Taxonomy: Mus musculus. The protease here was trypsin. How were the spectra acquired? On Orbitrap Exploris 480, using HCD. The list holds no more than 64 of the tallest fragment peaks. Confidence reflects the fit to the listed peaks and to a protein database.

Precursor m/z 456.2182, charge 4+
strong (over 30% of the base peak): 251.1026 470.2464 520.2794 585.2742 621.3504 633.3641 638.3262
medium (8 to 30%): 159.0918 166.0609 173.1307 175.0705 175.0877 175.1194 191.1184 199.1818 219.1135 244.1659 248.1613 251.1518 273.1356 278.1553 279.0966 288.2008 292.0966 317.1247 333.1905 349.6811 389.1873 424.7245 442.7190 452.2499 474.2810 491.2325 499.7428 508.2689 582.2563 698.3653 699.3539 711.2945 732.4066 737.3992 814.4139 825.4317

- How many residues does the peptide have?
  Length: 15 residues.

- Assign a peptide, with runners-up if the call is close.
  LHTDDELNWLDHGRT (0.99)

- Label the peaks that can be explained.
  333.1905 is y3, 470.2464 is y4, 585.2742 is y5, 698.3653 is y6, 349.6811 is y6++, 442.7190 is y7++, 499.7428 is y8++, 251.1518 is b2, 582.2563 is b5, 711.2945 is b6, 491.2325 is y8-NH3++, 159.0918 is imm. W

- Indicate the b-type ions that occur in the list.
  b2, b5 and b6.

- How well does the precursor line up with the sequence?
  Error in ppm: -0.3 (calculated m/z 456.2183).

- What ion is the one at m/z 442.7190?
  You are looking at y7++ at m/z 442.7190, which corresponds to the last 7 residues (WLDHGRT), charge 2+.

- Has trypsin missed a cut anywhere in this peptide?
  Yes; the enzyme missed 1, after R14.